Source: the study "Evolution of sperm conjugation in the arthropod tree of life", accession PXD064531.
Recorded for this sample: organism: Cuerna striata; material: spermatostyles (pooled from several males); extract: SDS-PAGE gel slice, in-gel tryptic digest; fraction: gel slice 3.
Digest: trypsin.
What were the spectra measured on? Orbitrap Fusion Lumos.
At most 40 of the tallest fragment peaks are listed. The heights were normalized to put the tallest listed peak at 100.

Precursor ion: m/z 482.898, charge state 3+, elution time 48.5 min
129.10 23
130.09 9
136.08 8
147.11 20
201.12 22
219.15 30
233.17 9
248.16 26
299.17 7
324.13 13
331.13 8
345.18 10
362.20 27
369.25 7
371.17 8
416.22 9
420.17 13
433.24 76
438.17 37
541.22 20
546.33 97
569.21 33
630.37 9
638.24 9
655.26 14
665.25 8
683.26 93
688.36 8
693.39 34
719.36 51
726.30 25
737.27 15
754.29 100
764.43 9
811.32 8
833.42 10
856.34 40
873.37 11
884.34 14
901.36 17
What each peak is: [(147.11, "y1"), (248.16, "y2"), (362.20, "y3"), (433.24, "y4"), (546.33, "y5"), (693.39, "y6"), (764.43, "y7"), (324.13, "b2"), (438.17, "b3"), (569.21, "b4"), (683.26, "b5"), (754.29, "b6"), (901.36, "b7"), (129.10, "y1-H2O"), (130.09, "y1-NH3"), (345.18, "y3-NH3"), (416.22, "y4-NH3"), (420.17, "b3-H2O"), (665.25, "b5-H2O"), (737.27, "b6-NH3"), (884.34, "b7-NH3"), (541.22, "a4"), (655.26, "a5"), (726.30, "a6"), (873.37, "a7"), (299.17, "internal LAN")]
Interpretation: (cam)-EHNMNAFLANTK [weak]; or EH(cam)NMNAFLANTK [very weak]